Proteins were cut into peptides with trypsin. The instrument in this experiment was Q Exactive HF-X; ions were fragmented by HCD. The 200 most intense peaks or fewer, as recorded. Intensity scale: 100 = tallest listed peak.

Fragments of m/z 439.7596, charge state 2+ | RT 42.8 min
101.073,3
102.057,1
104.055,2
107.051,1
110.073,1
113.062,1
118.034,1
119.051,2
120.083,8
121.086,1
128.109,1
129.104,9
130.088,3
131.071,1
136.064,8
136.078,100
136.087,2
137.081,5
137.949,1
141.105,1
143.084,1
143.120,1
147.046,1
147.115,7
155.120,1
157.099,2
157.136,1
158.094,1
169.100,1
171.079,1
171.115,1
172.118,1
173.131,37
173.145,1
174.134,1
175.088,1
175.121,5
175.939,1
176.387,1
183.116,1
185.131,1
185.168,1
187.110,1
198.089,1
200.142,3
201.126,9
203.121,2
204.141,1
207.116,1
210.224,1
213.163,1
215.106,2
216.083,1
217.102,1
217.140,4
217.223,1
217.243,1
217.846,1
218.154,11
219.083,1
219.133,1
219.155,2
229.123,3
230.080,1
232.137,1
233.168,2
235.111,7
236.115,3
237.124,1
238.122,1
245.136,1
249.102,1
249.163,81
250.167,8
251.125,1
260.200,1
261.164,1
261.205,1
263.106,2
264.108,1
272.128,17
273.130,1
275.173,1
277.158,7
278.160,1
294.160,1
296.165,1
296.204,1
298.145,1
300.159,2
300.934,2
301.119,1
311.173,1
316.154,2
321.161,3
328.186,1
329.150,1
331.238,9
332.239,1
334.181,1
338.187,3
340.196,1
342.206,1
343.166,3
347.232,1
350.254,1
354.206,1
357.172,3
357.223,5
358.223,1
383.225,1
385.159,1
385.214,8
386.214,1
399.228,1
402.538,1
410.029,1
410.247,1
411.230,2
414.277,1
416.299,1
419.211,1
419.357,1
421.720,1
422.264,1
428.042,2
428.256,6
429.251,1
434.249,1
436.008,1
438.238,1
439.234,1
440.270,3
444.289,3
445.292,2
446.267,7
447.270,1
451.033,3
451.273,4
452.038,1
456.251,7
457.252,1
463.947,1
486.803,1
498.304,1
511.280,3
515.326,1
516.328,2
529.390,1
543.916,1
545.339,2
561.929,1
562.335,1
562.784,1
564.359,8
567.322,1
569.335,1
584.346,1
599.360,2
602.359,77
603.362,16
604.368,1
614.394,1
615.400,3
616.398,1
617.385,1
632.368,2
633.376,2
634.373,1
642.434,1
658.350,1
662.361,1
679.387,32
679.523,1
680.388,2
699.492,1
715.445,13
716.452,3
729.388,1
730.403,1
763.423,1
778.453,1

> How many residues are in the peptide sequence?
Residue count: 8.

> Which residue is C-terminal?
Residue: lysine (K).

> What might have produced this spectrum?
YIGVDLAK, confident

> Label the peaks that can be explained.
y1 147.115; y2 218.154; y3 331.238; y4 446.267; y5 545.339; y6 602.359; y7 715.445; b2 277.158; b3 334.181; y1-H2O 129.104; y1-NH3 130.088; y2-H2O 200.142; y2-NH3 201.126; y4-H2O 428.256; y6-H2O 584.346; a2 249.163; internal IG-CO 143.120; internal GV 157.099; internal LA-CO 157.136; internal IG 171.115; internal LA 185.131; internal VD-CO 187.110; internal VD 215.106; internal DL 229.123; internal GVD 272.128; internal DLA 300.159; internal IGVD 385.214; internal VDLA 399.228; Y immonium 136.078; Y immonium M+1 137.081; y2 M+1 219.155; a2 M+1 250.167; internal GVD M+1 273.130; b2 M+1 278.160; y3 M+1 332.239; internal IGVD M+1 386.214; y4 M+1 447.270; y6 M+1 603.362; y6 M+2 604.368; y7 M+1 716.452
Apparently also in the isolation window: TVDLIYR, charge 2, m/z 440.26; its peaks: y1 175.121; b3 316.154; y2 338.187; y3 451.273; y4 564.359; y5 679.387; y6 778.453